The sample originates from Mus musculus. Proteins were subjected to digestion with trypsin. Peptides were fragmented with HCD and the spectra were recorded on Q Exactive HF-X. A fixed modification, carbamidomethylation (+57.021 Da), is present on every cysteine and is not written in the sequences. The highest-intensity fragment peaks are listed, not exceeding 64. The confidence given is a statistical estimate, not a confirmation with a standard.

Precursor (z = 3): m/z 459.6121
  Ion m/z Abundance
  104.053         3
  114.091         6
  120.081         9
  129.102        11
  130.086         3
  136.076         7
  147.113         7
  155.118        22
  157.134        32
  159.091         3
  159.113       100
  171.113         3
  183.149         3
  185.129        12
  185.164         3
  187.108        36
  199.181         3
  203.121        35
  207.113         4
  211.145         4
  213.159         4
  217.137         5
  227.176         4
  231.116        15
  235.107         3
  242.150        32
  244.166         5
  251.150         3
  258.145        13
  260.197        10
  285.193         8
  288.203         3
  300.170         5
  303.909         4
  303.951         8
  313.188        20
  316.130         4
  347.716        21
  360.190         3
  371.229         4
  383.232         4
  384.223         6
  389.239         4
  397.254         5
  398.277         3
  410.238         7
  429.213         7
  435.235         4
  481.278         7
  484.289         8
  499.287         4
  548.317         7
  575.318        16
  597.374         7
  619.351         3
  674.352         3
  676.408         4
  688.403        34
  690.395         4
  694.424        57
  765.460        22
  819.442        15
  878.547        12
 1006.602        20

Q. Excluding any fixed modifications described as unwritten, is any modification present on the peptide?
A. No, nothing to report.

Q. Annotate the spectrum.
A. 147.113: y1 +K, 260.197: y2 +L, 397.254: y3 +H, 484.289: y4 +S, 597.374: y5 +L, 694.424: y6 +P, 347.716: y6²⁺, 765.460: y7 +A, 383.232: y7²⁺, 878.547: y8 +L, 1006.602: y10 +GA, 187.108: b2 +SV, 258.145: b3 +A, 371.229: b4 +I, 499.287: b6 +GA, 129.102: y1-H2O, 130.086: y1-NH3, 676.408: y6-H2O, 410.238: b5-H2O, 481.278: b6-H2O, 159.113: a2, 157.134: internal-AI-CO, 171.113: internal-VA, 183.149: internal-PL-CO, 185.129: internal-AI, 211.145: internal-PL, 242.150: internal-AIG, 251.150: internal-HL, 313.188: internal-AIGA, 435.235: internal-PLSH, 548.317: internal-PLSHL

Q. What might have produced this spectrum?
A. SVAIGALAPLSHLK
Certainty: very strong